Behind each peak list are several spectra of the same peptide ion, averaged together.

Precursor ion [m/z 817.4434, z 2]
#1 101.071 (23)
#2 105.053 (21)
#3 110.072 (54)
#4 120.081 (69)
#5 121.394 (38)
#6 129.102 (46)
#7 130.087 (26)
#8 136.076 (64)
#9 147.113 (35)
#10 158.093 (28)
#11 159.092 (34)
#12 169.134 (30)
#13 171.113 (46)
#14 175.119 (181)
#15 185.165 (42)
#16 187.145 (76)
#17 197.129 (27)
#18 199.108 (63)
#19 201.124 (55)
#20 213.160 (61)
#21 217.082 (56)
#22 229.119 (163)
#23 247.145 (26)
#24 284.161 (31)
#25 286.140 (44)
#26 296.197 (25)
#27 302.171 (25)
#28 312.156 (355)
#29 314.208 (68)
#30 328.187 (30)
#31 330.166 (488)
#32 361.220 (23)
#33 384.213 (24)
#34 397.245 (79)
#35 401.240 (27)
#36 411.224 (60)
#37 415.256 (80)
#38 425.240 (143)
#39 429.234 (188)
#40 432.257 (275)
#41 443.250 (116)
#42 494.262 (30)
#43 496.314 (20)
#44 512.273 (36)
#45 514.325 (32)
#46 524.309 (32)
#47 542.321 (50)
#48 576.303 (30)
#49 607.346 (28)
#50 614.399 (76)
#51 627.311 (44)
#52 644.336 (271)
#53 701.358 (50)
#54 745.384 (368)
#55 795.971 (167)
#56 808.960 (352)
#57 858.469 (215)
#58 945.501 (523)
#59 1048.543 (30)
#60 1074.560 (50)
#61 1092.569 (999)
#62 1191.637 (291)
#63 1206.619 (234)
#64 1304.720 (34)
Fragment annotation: 1092.57 [y10], 945.50 [y9], 330.17 [b3], 745.38 [y7], 312.16 [b3-H2O], 1191.64 [y11], 432.26 [y4], 644.34 [y6], 858.47 [y8], 429.23 [internal DTLV], 175.12 [y1], 229.12 [b2], 425.24 [b4-H2O], 443.25 [b4], 415.26 [a4], 120.08 [Imm-F], 314.21 [internal TLV], 199.11 [internal TP], 213.16 [internal LV], 217.08 [internal DT], 201.12 [a2], 542.32 [b5], 1074.56 [y10-H2O], 171.11 [internal TP-CO], 627.31 [y6-NH3], 185.17 [internal LV-CO], 1304.72 [y12], 524.31 [b5-H2O], 514.33 [a5], 158.09 [y1-NH3], 247.15 [internal VF], 296.20 [internal TLV-H2O], 302.17 [a3], 361.22 [y3]
Candidate sequences:
- IDTLVFSITPDASVR (confident)
PTMs: none | Chemical formula: C73H120N18O24 | Cleavages seen: 11 of 14 | Protein: Dipeptide-binding protein (dppA, P23847) | Position in protein: 239-253

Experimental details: Source species: Escherichia coli. The data were collected using HCD fragmentation.